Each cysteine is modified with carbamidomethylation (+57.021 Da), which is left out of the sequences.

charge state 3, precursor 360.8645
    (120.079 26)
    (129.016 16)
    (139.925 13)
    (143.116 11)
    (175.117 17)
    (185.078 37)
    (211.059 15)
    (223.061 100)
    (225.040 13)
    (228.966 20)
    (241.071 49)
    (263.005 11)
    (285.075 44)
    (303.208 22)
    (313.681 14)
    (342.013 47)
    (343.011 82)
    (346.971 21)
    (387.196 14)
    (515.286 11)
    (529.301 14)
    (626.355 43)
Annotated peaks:
626.355	y5
303.208	y2
175.117	y1
313.681	y5^2+
529.301	y4
Peptide call: VNSGPPPEKR 0.90
PTMs: none; Molecular formula: C46H77N15O15; Monoisotopic mass: 1079.5724 Da; Share of listed intensity explained: 17%; Cleavages seen: 4 of 9; Neutral mass: 1079.572 Da; Order taken from the database: V1-P5, P7-E8

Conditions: Conditions of this sample: organism: Nicotiana benthamiana. Peptides were generated by digestion with trypsin. Fragmentation by HCD; spectra measured on Orbitrap Exploris 480.